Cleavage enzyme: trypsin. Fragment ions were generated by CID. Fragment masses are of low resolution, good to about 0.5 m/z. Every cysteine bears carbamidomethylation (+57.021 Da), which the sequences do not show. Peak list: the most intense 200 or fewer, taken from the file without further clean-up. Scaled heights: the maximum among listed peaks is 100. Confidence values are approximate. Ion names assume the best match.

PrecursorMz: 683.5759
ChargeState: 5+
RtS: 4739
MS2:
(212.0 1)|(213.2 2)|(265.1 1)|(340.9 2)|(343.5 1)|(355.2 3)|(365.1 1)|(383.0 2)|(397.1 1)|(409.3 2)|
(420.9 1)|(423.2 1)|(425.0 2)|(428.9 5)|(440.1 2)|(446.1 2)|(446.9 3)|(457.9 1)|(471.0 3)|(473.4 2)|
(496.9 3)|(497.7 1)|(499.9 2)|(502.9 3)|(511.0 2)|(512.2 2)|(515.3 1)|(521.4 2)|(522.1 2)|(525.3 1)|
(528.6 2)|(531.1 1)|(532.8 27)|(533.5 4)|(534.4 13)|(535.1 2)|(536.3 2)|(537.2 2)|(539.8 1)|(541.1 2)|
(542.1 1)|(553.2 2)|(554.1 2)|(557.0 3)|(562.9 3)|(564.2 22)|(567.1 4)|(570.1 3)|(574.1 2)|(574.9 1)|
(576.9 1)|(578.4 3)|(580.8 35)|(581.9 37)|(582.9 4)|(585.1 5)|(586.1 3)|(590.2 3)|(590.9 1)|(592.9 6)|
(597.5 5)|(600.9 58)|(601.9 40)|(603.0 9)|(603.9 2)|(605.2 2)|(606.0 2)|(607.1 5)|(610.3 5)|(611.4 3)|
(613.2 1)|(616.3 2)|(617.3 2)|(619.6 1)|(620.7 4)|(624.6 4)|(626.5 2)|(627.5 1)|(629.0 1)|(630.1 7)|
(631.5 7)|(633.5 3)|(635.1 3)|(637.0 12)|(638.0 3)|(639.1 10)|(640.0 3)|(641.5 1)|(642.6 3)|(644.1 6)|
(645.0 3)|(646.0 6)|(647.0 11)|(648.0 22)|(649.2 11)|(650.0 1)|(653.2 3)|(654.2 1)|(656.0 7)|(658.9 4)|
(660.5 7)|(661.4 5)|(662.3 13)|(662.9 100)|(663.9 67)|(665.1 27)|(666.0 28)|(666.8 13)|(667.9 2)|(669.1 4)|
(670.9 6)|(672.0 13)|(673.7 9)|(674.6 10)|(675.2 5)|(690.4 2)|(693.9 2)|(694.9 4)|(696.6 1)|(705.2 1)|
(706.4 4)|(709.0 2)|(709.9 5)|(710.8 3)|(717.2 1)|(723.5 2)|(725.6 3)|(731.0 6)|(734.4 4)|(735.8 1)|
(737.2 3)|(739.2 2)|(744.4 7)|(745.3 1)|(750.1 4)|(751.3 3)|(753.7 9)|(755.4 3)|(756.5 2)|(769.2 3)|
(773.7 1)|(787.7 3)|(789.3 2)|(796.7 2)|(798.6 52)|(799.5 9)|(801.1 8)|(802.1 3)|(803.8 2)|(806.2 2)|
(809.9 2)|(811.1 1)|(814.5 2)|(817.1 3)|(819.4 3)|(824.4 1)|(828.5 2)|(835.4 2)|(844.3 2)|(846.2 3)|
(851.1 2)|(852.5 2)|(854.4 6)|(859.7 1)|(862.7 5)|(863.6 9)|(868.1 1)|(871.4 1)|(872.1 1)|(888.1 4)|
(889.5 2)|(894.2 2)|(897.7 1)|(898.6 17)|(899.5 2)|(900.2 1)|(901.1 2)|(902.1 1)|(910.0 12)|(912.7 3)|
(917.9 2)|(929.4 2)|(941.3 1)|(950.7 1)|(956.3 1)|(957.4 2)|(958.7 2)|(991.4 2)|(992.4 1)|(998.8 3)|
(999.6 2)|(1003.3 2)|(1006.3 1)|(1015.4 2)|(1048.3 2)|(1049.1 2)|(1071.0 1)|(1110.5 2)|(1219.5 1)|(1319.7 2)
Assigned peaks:
y13++ or y19+++	637.0
y20+++	666.0
b15++	753.7
y16++ or a9	798.6
b16-H2O++	801.1
y18++	898.6
b18++	910.0
y10	957.4
b13	1319.7
Rank 1: IVLAASGVDHNELVSIAEPLLSDIPTATGTGKPK (confidence 0.90)
PTMs: none | Calculated mass: 3412.8454 Da | Error: -0.7 ppm | Matched intensity: 13% | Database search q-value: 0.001 | Precursor neutral mass: 3412.843 Da